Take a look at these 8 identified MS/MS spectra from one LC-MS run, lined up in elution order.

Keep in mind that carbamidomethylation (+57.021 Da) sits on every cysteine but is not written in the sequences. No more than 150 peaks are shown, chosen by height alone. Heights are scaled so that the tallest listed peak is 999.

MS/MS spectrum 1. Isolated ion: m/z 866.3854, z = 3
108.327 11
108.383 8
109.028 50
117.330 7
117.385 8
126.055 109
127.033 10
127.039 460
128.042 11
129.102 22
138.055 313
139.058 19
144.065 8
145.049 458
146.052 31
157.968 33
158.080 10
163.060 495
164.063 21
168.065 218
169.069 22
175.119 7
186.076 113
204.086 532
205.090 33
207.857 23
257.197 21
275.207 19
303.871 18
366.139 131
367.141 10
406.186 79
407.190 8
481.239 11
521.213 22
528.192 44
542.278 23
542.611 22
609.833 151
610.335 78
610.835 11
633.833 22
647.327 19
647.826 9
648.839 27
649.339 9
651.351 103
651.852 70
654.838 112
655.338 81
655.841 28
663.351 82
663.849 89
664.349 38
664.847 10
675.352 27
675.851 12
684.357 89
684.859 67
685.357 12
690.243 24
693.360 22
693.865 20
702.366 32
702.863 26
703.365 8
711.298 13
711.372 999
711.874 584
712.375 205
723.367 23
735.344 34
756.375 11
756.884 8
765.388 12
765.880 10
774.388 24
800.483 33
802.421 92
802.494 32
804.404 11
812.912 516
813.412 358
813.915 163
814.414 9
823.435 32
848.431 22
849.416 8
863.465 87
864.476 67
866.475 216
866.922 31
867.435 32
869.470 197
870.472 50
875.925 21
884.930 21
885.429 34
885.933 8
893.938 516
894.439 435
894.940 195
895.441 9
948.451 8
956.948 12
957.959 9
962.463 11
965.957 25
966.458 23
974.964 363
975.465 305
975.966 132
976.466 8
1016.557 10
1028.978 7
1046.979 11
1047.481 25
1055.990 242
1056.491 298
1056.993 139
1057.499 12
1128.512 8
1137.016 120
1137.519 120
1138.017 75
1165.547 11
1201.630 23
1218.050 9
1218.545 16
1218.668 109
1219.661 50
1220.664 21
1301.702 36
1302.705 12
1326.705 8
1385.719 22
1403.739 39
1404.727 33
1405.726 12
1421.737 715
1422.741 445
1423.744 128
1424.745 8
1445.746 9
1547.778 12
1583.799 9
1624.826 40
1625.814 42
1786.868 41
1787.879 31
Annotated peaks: {"406.19": "y3", "521.21": "y4", "735.34": "y6", "848.43": "y7", "962.46": "y8", "257.20": "b2", "129.10": "b2^2", "138.06": "HexNAc fragment", "168.07": "HexNAc-2H2O", "186.08": "HexNAc-H2O", "204.09": "HexNAc", "366.14": "HexHexNAc", "528.19": "Hex2HexNAc", "542.28": "Y2^3", "609.83": "Y0^2", "711.37": "Y1^2", "812.91": "Y2^2", "893.94": "Y3^2", "974.96": "Y4^2", "1055.99": "Y5^2", "1218.67": "Y0", "1421.74": "Y1", "1624.83": "Y2", "1786.87": "Y3", "139.06": "HexNAc fragment M+1", "169.07": "HexNAc-2H2O M+1", "205.09": "HexNAc M+1", "367.14": "HexHexNAc M+1", "407.19": "y3 M+1", "542.61": "Y2^3 M+1", "610.34": "Y0^2 M+1", "610.84": "Y0^2 M+2", "711.87": "Y1^2 M+1", "712.38": "Y1^2 M+2", "813.41": "Y2^2 M+1", "813.92": "Y2^2 M+2", "814.41": "Y2^2 M+3", "894.44": "Y3^2 M+1", "894.94": "Y3^2 M+2", "895.44": "Y3^2 M+3", "975.47": "Y4^2 M+1", "975.97": "Y4^2 M+2", "976.47": "Y4^2 M+3", "1056.49": "Y5^2 M+1", "1056.99": "Y5^2 M+2", "1057.50": "Y5^2 M+3", "1219.66": "Y0 M+1", "1220.66": "Y0 M+2", "1422.74": "Y1 M+1", "1423.74": "Y1 M+2", "1424.75": "Y1 M+3", "1787.88": "Y3 M+1"}
Best match: KKN[Glycan:HexNAc2Hex6]ITLDCAR (strong)
Chemical formula: C102H177N19O56S
Species: Homo sapiens

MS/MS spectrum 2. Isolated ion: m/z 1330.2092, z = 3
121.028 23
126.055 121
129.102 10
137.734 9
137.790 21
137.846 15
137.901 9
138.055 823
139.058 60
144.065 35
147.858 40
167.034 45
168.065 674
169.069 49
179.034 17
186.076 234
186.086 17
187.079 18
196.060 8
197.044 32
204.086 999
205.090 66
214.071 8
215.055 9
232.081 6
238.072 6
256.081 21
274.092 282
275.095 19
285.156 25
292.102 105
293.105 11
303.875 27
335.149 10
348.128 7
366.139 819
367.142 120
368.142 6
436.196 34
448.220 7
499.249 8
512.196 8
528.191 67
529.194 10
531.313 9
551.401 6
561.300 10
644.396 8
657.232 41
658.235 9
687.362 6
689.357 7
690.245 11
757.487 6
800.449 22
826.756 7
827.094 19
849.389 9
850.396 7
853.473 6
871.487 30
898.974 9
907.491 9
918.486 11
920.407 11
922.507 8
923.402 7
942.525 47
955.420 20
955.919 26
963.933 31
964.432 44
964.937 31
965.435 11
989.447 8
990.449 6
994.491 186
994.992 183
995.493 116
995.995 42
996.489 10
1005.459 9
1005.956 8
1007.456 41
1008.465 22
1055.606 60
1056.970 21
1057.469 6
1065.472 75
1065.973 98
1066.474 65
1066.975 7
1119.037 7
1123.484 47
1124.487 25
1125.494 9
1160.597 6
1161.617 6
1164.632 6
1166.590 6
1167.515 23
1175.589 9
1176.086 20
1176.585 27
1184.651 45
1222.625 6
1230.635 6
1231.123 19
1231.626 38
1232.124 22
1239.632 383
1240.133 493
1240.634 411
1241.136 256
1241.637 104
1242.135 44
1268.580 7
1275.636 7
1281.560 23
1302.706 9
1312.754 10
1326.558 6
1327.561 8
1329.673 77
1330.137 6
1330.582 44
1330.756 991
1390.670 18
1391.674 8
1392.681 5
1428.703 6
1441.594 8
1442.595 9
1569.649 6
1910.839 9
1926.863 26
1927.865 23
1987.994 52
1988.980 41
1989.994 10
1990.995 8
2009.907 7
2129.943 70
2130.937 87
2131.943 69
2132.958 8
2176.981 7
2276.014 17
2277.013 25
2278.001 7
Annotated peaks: {"436.20": "y3", "920.41": "y7", "186.09": "b2", "285.16": "b3", "561.30": "b5", "1007.46": "b9", "138.06": "HexNAc fragment", "144.07": "HexNAc fragment", "168.07": "HexNAc-2H2O", "186.08": "HexNAc-H2O", "204.09": "HexNAc", "274.09": "NeuAc-H2O", "292.10": "NeuAc", "366.14": "HexHexNAc", "528.19": "Hex2HexNAc", "657.23": "HexHexNAcNeuAc", "963.93": "Y0^2", "1065.47": "Y1^2", "1926.86": "Y0", "2129.94": "Y1", "2276.01": "Y1+Fuc", "139.06": "HexNAc fragment M+1", "169.07": "HexNAc-2H2O M+1", "187.08": "HexNAc-H2O M+1", "205.09": "HexNAc M+1", "275.10": "NeuAc-H2O M+1", "293.11": "NeuAc M+1", "367.14": "HexHexNAc M+1", "368.14": "HexHexNAc M+2", "529.19": "Hex2HexNAc M+1", "658.24": "HexHexNAcNeuAc M+1", "964.43": "Y0^2 M+1", "964.94": "Y0^2 M+2", "965.44": "Y0^2 M+3", "1008.47": "b9 M+1", "1065.97": "Y1^2 M+1", "1066.47": "Y1^2 M+2", "1066.98": "Y1^2 M+3", "1927.87": "Y0 M+1", "2130.94": "Y1 M+1", "2131.94": "Y1 M+2", "2132.96": "Y1 M+3", "2277.01": "Y1+Fuc M+1", "2278.00": "Y1+Fuc M+2"}
Best match: GQVYLQCGTPCN[Glycan:HexNAc4Hex5Fuc1NeuAc1]LTCR with an M+2 precursor (strong)
Chemical formula: C157H256N30O83S3
Species: Homo sapiens

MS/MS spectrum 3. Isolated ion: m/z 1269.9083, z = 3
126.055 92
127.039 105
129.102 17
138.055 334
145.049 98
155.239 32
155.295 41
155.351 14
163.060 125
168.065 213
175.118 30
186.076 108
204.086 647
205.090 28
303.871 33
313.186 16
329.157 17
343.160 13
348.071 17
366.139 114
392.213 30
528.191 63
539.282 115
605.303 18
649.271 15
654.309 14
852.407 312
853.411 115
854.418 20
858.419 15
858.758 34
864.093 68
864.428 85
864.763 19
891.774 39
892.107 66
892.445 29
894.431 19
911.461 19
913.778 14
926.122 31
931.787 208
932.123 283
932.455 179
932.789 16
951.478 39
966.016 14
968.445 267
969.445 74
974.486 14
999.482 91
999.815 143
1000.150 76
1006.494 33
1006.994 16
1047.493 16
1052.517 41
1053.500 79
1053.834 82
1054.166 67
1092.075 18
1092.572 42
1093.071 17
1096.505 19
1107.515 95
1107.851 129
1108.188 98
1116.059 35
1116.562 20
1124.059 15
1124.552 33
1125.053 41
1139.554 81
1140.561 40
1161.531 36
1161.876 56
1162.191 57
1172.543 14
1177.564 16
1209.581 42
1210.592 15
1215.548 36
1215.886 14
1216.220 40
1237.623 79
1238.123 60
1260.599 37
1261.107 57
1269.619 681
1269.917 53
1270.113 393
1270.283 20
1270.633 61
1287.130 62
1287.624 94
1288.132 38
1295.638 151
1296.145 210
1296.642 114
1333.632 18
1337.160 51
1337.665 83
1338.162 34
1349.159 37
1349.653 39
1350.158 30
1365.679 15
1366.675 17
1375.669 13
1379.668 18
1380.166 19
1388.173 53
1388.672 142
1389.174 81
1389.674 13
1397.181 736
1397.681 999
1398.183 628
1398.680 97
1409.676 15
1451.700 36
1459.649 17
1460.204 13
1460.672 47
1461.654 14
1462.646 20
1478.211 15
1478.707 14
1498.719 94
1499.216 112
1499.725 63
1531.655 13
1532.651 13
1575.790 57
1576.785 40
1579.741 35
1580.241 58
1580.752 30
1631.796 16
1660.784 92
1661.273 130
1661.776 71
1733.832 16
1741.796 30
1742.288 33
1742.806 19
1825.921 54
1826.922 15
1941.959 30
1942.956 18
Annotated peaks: {"392.21": "y4", "539.28": "y5", "654.31": "y6", "852.41": "y8", "951.48": "y9", "1052.52": "y10", "1139.55": "y11", "329.16": "b3", "605.30": "b5", "968.45": "b8", "1096.51": "b10", "1209.58": "b11", "129.10": "y1-18", "138.06": "HexNAc fragment", "168.07": "HexNAc-2H2O", "186.08": "HexNAc-H2O", "204.09": "HexNAc", "366.14": "HexHexNAc", "528.19": "Hex2HexNAc", "864.09": "Y0^3", "931.79": "Y1^3", "999.48": "Y2^3", "1053.50": "Y3^3", "1107.52": "Y4^3", "1161.53": "Y5^3", "1295.64": "Y0^2", "1397.18": "Y1^2", "1498.72": "Y2^2", "1579.74": "Y3^2", "1660.78": "Y4^2", "1741.80": "Y5^2", "205.09": "HexNAc M+1", "853.41": "y8 M+1", "854.42": "y8 M+2", "864.43": "Y0^3 M+1", "864.76": "Y0^3 M+2", "932.12": "Y1^3 M+1", "932.46": "Y1^3 M+2", "932.79": "Y1^3 M+3", "969.45": "b8 M+1", "999.82": "Y2^3 M+1", "1000.15": "Y2^3 M+2", "1053.83": "Y3^3 M+1", "1054.17": "Y3^3 M+2", "1107.85": "Y4^3 M+1", "1108.19": "Y4^3 M+2", "1140.56": "y11 M+1", "1161.88": "Y5^3 M+1", "1210.59": "b11 M+1", "1296.15": "Y0^2 M+1", "1296.64": "Y0^2 M+2", "1397.68": "Y1^2 M+1", "1398.18": "Y1^2 M+2", "1398.68": "Y1^2 M+3", "1499.22": "Y2^2 M+1", "1499.73": "Y2^2 M+2", "1580.24": "Y3^2 M+1", "1580.75": "Y3^2 M+2", "1661.27": "Y4^2 M+1", "1661.78": "Y4^2 M+2", "1742.29": "Y5^2 M+1"}
Best match: GRDIYTFDGALN[Glycan:HexNAc2Hex5]KSTVPTDFSSAK with an M+1 precursor (strong)
Chemical formula: C160H252N32O74
Species: Homo sapiens

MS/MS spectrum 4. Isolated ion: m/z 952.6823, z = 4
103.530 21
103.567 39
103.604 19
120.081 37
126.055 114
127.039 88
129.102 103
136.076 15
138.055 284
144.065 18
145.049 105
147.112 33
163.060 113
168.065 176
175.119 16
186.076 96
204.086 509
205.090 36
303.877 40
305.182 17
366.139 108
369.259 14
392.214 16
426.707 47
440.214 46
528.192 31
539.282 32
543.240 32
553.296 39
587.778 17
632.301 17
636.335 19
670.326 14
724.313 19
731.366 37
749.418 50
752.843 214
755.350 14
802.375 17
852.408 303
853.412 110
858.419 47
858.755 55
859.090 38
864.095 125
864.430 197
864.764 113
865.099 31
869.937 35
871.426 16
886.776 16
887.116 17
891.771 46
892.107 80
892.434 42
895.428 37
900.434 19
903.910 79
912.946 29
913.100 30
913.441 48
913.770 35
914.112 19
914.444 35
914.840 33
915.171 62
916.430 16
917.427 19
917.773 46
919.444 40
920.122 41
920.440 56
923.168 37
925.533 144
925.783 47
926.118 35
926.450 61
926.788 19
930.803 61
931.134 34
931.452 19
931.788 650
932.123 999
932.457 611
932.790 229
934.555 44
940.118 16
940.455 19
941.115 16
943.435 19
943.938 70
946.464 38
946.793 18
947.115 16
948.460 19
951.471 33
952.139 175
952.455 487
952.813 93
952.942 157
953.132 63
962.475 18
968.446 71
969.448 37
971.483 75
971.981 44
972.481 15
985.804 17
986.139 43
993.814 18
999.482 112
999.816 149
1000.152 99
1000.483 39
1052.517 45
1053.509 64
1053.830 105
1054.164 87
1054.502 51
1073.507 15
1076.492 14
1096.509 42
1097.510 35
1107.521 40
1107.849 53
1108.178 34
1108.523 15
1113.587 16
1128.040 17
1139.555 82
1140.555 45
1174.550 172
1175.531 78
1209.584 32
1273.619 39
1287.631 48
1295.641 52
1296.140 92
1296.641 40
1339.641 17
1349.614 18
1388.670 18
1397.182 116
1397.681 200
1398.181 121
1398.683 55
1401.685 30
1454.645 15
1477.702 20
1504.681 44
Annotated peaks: {"147.11": "y1", "305.18": "y3", "392.21": "y4", "539.28": "y5", "755.35": "y7", "852.41": "y8", "426.71": "y8^2", "1052.52": "y10", "1139.56": "y11", "968.45": "b8", "1096.51": "b10", "1209.58": "b11", "869.94": "b16^2", "129.10": "y1-18", "940.46": "a8", "138.06": "HexNAc fragment", "144.07": "HexNAc fragment", "168.07": "HexNAc-2H2O", "186.08": "HexNAc-H2O", "204.09": "HexNAc", "366.14": "HexHexNAc", "528.19": "Hex2HexNAc", "864.10": "Y0^3", "931.79": "Y1^3", "999.48": "Y2^3", "1053.51": "Y3^3", "1107.52": "Y4^3", "1295.64": "Y0^2", "1397.18": "Y1^2", "120.08": "imm. F", "136.08": "imm. Y", "205.09": "HexNAc M+1", "853.41": "y8 M+1", "864.43": "Y0^3 M+1", "864.76": "Y0^3 M+2", "865.10": "Y0^3 M+3", "932.12": "Y1^3 M+1", "932.46": "Y1^3 M+2", "932.79": "Y1^3 M+3", "969.45": "b8 M+1", "999.82": "Y2^3 M+1", "1000.15": "Y2^3 M+2", "1000.48": "Y2^3 M+3", "1097.51": "b10 M+1", "1107.85": "Y4^3 M+1", "1108.18": "Y4^3 M+2", "1140.56": "y11 M+1", "1296.14": "Y0^2 M+1", "1296.64": "Y0^2 M+2", "1397.68": "Y1^2 M+1", "1398.18": "Y1^2 M+2", "1398.68": "Y1^2 M+3"}
Best match: GRDIYTFDGALN[Glycan:HexNAc2Hex5]KSTVPTDFSSAK with an M+1 precursor (strong)
Chemical formula: C160H252N32O74
Species: Homo sapiens

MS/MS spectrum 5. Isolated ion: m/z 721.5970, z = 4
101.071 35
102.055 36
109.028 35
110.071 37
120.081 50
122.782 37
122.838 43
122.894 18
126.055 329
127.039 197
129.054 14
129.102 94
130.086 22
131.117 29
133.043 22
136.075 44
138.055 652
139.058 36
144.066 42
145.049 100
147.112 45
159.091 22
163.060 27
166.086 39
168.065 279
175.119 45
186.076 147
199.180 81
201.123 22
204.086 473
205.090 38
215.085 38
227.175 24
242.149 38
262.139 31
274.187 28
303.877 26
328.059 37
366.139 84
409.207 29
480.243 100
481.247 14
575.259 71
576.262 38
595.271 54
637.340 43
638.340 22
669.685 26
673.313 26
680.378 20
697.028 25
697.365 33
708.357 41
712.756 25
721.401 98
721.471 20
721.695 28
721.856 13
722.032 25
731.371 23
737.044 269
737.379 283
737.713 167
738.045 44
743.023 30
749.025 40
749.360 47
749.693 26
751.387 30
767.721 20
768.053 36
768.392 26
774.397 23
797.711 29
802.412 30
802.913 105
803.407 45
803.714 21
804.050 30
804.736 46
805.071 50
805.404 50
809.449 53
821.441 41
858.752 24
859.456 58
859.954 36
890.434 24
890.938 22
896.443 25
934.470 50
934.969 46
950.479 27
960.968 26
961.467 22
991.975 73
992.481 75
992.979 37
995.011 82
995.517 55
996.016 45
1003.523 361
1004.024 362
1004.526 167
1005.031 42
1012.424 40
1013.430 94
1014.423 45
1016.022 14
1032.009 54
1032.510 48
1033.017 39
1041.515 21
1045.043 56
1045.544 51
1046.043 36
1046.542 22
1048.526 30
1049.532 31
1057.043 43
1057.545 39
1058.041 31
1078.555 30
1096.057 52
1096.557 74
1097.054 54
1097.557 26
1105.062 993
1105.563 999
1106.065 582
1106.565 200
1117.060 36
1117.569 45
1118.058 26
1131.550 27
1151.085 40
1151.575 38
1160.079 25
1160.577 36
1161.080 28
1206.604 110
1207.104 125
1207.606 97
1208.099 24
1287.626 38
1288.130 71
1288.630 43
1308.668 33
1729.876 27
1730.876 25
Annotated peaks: {"147.11": "y1", "262.14": "y2", "409.21": "y3", "480.24": "y4", "595.27": "y5", "708.36": "y6", "821.44": "y7", "950.48": "y8", "1308.67": "y11", "890.43": "y15^2", "227.18": "b2", "129.10": "y1-18", "130.09": "y1-17", "199.18": "a2", "138.06": "HexNAc fragment", "144.07": "HexNAc fragment", "168.07": "HexNAc-2H2O", "186.08": "HexNAc-H2O", "204.09": "HexNAc", "366.14": "HexHexNAc", "737.04": "Y1^3", "804.74": "Y2^3", "858.75": "Y3^3", "1003.52": "Y0^2", "1105.06": "Y1^2", "1206.60": "Y2^2", "1287.63": "Y3^2", "102.06": "imm. E", "120.08": "imm. F", "139.06": "HexNAc fragment M+1", "205.09": "HexNAc M+1", "481.25": "y4 M+1", "737.38": "Y1^3 M+1", "737.71": "Y1^3 M+2", "738.05": "Y1^3 M+3", "805.07": "Y2^3 M+1", "805.40": "Y2^3 M+2", "890.94": "y15^2 M+1", "1004.02": "Y0^2 M+1", "1004.53": "Y0^2 M+2", "1005.03": "Y0^2 M+3", "1105.56": "Y1^2 M+1", "1106.07": "Y1^2 M+2", "1106.57": "Y1^2 M+3", "1207.10": "Y2^2 M+1", "1207.61": "Y2^2 M+2", "1208.10": "Y2^2 M+3", "1288.13": "Y3^2 M+1", "1288.63": "Y3^2 M+2"}
Best match: LIDNN[Glycan:HexNAc2Hex2Fuc1]KTEKEILDAFDK with an M+1 precursor (strong)
Chemical formula: C122H200N24O55
Species: Homo sapiens

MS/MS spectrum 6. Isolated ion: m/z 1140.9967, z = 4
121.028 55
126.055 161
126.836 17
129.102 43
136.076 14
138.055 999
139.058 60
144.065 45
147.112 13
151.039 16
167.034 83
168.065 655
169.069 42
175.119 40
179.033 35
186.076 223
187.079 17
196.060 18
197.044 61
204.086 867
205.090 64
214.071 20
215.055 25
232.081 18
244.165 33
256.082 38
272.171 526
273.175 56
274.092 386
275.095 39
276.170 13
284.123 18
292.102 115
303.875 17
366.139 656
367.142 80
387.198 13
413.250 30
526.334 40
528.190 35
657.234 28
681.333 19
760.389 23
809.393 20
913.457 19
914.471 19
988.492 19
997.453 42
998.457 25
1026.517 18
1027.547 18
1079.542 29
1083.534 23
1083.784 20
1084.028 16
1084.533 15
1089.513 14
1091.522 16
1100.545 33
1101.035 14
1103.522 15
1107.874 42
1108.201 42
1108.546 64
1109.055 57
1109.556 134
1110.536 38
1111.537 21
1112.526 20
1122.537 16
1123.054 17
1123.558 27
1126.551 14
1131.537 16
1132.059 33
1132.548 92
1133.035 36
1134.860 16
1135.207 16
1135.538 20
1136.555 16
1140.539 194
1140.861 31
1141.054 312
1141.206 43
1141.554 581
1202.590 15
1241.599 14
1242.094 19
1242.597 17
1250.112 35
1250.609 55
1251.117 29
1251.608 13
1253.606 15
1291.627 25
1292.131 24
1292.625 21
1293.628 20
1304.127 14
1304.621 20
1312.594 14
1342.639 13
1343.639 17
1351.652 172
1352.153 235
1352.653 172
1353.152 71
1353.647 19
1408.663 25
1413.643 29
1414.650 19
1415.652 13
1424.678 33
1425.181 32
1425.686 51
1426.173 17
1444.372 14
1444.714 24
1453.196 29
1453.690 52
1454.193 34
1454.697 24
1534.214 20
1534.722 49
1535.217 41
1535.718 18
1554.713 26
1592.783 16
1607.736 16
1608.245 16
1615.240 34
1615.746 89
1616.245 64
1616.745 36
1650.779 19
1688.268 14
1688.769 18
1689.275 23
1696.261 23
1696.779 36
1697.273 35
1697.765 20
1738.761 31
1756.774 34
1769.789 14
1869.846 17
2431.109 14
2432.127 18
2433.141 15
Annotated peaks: {"175.12": "y1", "272.17": "y2", "387.20": "y3", "681.33": "y5", "809.39": "y6", "997.45": "y8", "1110.54": "y9", "1312.59": "y11", "1413.64": "y12", "1091.52": "y19-18^2", "138.06": "HexNAc fragment", "144.07": "HexNAc fragment", "168.07": "HexNAc-2H2O", "186.08": "HexNAc-H2O", "204.09": "HexNAc", "274.09": "NeuAc-H2O", "292.10": "NeuAc", "366.14": "HexHexNAc", "528.19": "Hex2HexNAc", "657.23": "HexHexNAcNeuAc", "1250.11": "Y0^2", "1351.65": "Y1^2", "1424.68": "Y1+Fuc^2", "1453.20": "Y2^2", "1534.21": "Y3^2", "1615.24": "Y4^2", "1696.26": "Y5^2", "139.06": "HexNAc fragment M+1", "169.07": "HexNAc-2H2O M+1", "187.08": "HexNAc-H2O M+1", "205.09": "HexNAc M+1", "273.18": "y2 M+1", "275.10": "NeuAc-H2O M+1", "367.14": "HexHexNAc M+1", "998.46": "y8 M+1", "1111.54": "y9 M+1", "1250.61": "Y0^2 M+1", "1251.12": "Y0^2 M+2", "1352.15": "Y1^2 M+1", "1352.65": "Y1^2 M+2", "1353.15": "Y1^2 M+3", "1414.65": "y12 M+1", "1415.65": "y12 M+2", "1425.18": "Y1+Fuc^2 M+1", "1425.69": "Y1+Fuc^2 M+2", "1453.69": "Y2^2 M+1", "1454.19": "Y2^2 M+2", "1454.70": "Y2^2 M+3", "1534.72": "Y3^2 M+1", "1535.22": "Y3^2 M+2", "1535.72": "Y3^2 M+3", "1615.75": "Y4^2 M+1", "1616.25": "Y4^2 M+2", "1616.75": "Y4^2 M+3"}
Best match: LSVENN[Glycan:HexNAc4Hex5Fuc1NeuAc1]KTSITSDIGMQFFDPR with an M+2 precursor (strong)
Chemical formula: C187H300N34O94S
Species: Homo sapiens

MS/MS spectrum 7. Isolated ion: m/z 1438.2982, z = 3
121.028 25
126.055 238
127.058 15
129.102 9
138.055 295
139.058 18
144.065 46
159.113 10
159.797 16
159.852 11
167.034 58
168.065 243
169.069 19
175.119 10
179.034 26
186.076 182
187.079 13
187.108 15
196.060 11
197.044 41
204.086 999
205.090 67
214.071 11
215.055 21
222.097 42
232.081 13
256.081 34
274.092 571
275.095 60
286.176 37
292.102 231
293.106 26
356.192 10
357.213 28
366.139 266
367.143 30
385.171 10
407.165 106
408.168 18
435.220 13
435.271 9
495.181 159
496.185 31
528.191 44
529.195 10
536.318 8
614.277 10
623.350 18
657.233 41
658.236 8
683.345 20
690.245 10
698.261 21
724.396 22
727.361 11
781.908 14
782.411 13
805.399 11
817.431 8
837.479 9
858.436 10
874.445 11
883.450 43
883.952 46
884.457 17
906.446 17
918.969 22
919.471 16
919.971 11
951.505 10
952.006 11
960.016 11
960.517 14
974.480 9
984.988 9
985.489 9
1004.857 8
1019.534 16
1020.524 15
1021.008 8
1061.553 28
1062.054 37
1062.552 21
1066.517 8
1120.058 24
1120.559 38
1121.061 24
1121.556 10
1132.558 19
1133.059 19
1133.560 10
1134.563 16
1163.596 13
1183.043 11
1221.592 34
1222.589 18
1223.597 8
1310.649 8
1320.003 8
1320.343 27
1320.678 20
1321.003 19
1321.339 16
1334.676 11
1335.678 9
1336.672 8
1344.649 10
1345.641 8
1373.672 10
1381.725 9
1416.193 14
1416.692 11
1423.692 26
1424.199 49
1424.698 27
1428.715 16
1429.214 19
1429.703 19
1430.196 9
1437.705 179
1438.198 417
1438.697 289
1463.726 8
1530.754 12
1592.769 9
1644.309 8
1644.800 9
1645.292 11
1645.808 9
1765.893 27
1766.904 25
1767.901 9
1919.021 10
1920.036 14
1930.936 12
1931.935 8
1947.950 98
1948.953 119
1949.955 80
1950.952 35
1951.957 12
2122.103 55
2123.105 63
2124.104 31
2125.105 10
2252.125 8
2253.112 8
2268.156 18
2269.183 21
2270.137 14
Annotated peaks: {"175.12": "y1", "623.35": "y5", "724.40": "y6", "781.91": "y15^2", "187.11": "b2", "286.18": "b3", "357.21": "b4", "138.06": "HexNAc fragment", "144.07": "HexNAc fragment", "168.07": "HexNAc-2H2O", "186.08": "HexNAc-H2O", "204.09": "HexNAc", "274.09": "NeuAc-H2O", "292.10": "NeuAc", "366.14": "HexHexNAc", "528.19": "Hex2HexNAc", "657.23": "HexHexNAcNeuAc", "960.02": "Y0^2", "1061.55": "Y1^2", "2122.10": "Y1", "2268.16": "Y1+Fuc", "385.17": "internal PATD", "139.06": "HexNAc fragment M+1", "169.07": "HexNAc-2H2O M+1", "187.08": "HexNAc-H2O M+1", "205.09": "HexNAc M+1", "275.10": "NeuAc-H2O M+1", "293.11": "NeuAc M+1", "367.14": "HexHexNAc M+1", "529.20": "Hex2HexNAc M+1", "658.24": "HexHexNAcNeuAc M+1", "782.41": "y15^2 M+1", "960.52": "Y0^2 M+1", "1062.05": "Y1^2 M+1", "1062.55": "Y1^2 M+2", "2123.11": "Y1 M+1", "2124.10": "Y1 M+2", "2125.11": "Y1 M+3"}
Best match: SVVAPATDGGLN[Glycan:HexNAc5Hex4Fuc1NeuAc2]LTSTFLR with an M+2 precursor (strong)
Chemical formula: C176H288N30O93
Species: Homo sapiens

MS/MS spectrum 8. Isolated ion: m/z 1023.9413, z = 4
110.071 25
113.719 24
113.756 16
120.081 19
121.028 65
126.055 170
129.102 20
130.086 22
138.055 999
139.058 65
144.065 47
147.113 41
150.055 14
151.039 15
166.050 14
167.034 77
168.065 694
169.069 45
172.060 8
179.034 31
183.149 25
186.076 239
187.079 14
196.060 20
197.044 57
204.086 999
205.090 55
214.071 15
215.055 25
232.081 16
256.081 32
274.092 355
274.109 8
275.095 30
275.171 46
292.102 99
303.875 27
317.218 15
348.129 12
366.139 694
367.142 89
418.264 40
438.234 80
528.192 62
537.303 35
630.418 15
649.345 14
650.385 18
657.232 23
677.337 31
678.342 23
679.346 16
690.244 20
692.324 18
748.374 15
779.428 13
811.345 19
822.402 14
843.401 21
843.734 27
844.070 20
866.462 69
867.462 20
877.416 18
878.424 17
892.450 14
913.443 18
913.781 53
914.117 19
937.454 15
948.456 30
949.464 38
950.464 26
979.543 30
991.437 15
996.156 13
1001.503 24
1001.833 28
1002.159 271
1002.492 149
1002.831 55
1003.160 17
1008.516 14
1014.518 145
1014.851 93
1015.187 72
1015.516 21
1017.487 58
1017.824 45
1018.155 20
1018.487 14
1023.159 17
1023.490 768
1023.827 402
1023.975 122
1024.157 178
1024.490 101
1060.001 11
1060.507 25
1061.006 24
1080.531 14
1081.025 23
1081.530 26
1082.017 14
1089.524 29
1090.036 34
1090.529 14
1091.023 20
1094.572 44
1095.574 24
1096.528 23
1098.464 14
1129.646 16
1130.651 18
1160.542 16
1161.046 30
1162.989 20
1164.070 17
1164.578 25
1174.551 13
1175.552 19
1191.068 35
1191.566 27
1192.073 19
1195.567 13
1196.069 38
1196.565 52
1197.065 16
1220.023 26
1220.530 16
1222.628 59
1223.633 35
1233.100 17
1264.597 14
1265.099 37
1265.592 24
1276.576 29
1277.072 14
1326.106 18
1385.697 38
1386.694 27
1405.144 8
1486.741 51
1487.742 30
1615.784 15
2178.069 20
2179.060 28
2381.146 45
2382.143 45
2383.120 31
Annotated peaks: {"147.11": "y1", "275.17": "y3", "438.23": "y4", "537.30": "y5", "650.39": "y6", "779.43": "y7", "866.46": "y8", "979.54": "y9", "1094.57": "y10", "1222.63": "y11", "1385.70": "y12", "1486.74": "y13", "1615.78": "y14", "692.32": "b6", "129.10": "y1-18", "130.09": "y1-17", "138.06": "HexNAc fragment", "144.07": "HexNAc fragment", "168.07": "HexNAc-2H2O", "186.08": "HexNAc-H2O", "204.09": "HexNAc", "274.09": "NeuAc-H2O", "292.10": "NeuAc", "366.14": "HexHexNAc", "528.19": "Hex2HexNAc", "657.23": "HexHexNAcNeuAc", "1089.52": "Y0^2", "1191.07": "Y1^2", "2178.07": "Y0", "2381.15": "Y1", "120.08": "imm. F", "139.06": "HexNAc fragment M+1", "169.07": "HexNAc-2H2O M+1", "187.08": "HexNAc-H2O M+1", "205.09": "HexNAc M+1", "275.10": "NeuAc-H2O M+1", "367.14": "HexHexNAc M+1", "867.46": "y8 M+1", "1095.57": "y10 M+1", "1191.57": "Y1^2 M+1", "1192.07": "Y1^2 M+2", "1223.63": "y11 M+1", "1386.69": "y12 M+1", "1487.74": "y13 M+1", "2179.06": "Y0 M+1", "2382.14": "Y1 M+1"}
Best match: SLTFN[Glycan:HexNAc4Hex5NeuAc1]ETYQDISELVYGAK with an M+1 precursor (strong)
Chemical formula: C171H267N27O87
Species: Homo sapiens

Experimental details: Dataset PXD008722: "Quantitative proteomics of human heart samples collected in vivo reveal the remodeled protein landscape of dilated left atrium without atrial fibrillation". organism=Homo sapiens. Recorded for this sample: material: right atrium biopsy; clinical group: mitral valve regurgitation; fraction: 9. The sample was digested using trypsin. Instrument used: Q Exactive. Fragmentation used: HCD.